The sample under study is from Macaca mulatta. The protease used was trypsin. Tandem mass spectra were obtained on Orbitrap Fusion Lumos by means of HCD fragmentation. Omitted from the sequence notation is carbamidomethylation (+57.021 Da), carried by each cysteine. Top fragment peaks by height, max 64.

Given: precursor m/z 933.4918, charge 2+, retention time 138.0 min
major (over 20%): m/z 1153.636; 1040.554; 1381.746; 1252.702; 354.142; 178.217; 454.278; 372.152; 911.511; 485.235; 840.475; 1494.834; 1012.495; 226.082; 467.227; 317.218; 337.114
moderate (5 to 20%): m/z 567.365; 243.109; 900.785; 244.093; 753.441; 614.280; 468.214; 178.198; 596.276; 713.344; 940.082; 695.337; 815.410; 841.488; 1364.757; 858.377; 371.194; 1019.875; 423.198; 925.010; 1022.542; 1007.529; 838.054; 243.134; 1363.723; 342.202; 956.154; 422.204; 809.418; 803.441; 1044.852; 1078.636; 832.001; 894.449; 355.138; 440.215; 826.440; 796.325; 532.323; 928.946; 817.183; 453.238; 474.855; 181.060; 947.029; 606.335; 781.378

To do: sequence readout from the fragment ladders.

Since the precursor at m/z 933.4918 has charge 2+, its neutral mass is 1864.969 Da.

y-ion ladder, read starting at the C-terminus, from H2O plus a proton (19.018):
y? 317.218: +298.200 = residues not identified by this step
y? 454.278: +137.060 = H
y? 567.365: +113.087 = L/I
y? 753.441: +186.076 = W
y? 840.475: +87.034 = S
y? 911.511: +71.036 = A
y? 1040.554: +129.043 = E
y? 1153.636: +113.082 = L/I
y? 1252.702: +99.066 = V
y? 1381.746: +129.044 = E
y? 1494.834: +113.088 = L/I
Final y -> MH+: 371.14 = residues not identified by this step

Here is the b series, read from the N-terminus and starting from a proton (1.007):
b2 244.093: +243.086 = possibly D + Q, or E + N, or G + W (order not shown)
b3 372.152: +128.059 = Q
b4 485.235: +113.083 = L/I
b5 614.280: +129.045 = E
b6 713.344: +99.064 = V
b7 826.440: +113.096 = L/I

What the steps support is [gap 243.086]QLEVLEASWLH[gap 298.200]; they leave the rest open. L is written for L/I.

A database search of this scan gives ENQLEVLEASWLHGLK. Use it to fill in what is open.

243.086 Da is EN, whose residues add up to 243.086.
298.200 Da is GLK, whose residues add up to 298.200.
Its calculated mass is 1864.968 Da, and the precursor gives 1864.969.

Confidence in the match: very high, 99%
Peak assignments: b2-H2O+ 226.08, int NQ 243.11, int LE 243.13, b2+ 244.09, y3+ 317.22, int LEV 342.20, b3-H2O+ 354.14, int QLE 371.19, b3+ 372.15, y4+ 454.28, b4-H2O+ 467.23, b4-NH3+ 468.21, b4+ 485.24, y5+ 567.37, b5+ 614.28, b6-H2O+ 695.34, b6+ 713.34, y6+ 753.44, y14-NH3++ 803.44, b7+ 826.44, y7+ 840.48, y8+ 911.51, y9-H2O+ 1022.54, y9+ 1040.55, y10+ 1153.64, y11+ 1252.70, y12+ 1381.75, y13+ 1494.83